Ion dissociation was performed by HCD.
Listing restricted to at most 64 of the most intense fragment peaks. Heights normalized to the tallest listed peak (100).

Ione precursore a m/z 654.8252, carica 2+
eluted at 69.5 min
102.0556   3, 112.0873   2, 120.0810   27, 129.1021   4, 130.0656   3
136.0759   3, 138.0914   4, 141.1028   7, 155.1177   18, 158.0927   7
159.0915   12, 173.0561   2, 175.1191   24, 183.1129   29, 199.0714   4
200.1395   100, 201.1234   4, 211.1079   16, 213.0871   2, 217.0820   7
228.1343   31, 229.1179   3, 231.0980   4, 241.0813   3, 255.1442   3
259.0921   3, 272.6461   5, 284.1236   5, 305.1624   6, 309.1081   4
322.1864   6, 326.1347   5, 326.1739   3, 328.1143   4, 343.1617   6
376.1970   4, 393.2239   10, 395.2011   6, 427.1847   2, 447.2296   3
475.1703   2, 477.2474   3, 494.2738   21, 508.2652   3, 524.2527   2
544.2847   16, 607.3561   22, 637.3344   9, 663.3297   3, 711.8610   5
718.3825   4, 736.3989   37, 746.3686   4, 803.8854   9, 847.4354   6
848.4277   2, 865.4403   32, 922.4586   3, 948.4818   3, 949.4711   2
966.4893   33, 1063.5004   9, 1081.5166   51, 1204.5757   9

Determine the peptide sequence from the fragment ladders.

The precursor sits at m/z 654.8252 with charge 2+, so the neutral mass is 1307.636 Da.

y ions in order from the C-terminus, measured from water plus a proton (19.018):
y1 175.1191: +156.1013 = R
y2 322.1864: +147.0673 = F
y3 393.2239: +71.0375 = A
y4 494.2738: +101.0499 = T
y5 607.3561: +113.0823 = L/I
y6 736.3989: +129.0428 = E
y7 865.4403: +129.0414 = E
y8 966.4893: +101.0490 = T
y9 1081.5166: +115.0273 = D
Delta mass, final y ion to intact peptide (MH+): 227.13 = a gap, perhaps A + R, or L/I + N, or Q + V

b-ion series, N-terminus onward, starting at 1.007 (a proton):
b2 228.1343: +227.1270 = a gap, perhaps A + R, or L/I + N, or Q + V
b3 343.1617: +115.0274 = D

Partial sequence: [227.1270 Da]DTEELTAFR. L = Leu or Ile.

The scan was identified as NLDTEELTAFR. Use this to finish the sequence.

227.1270 Da is NL, whose residues add up to 227.127.
Total: 1307.636 Da calculated, 1307.636 Da from the precursor.

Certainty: high
Peaks accounted for:
y1: 175.1191
y2: 322.1864
y3: 393.2239
y4: 494.2738
y5: 607.3561
y6: 736.3989
y7: 865.4403
y8: 966.4893
y9: 1081.5166
b2: 228.1343
b3: 343.1617
y1-NH3: 158.0927
y2-NH3: 305.1624
y3-NH3: 376.1970
y4-NH3: 477.2474
y6-H2O: 718.3825
y7-H2O: 847.4354
y8-H2O: 948.4818
y8-NH3: 949.4711
y9-H2O: 1063.5004
b2-NH3: 211.1079
b3-NH3: 326.1347
b4-NH3: 427.1847
a2: 200.1395
DT-H2O internal: 199.0714
LD-CO internal: 201.1234
TE-H2O internal: 213.0871
DT internal: 217.0820
LD internal: 229.1179
TE internal: 231.0980
EE-H2O internal: 241.0813
EE internal: 259.0921
DTEE internal: 475.1703
E immonium: 102.0556
R-NH3 immonium: 112.0873
F immonium: 120.0810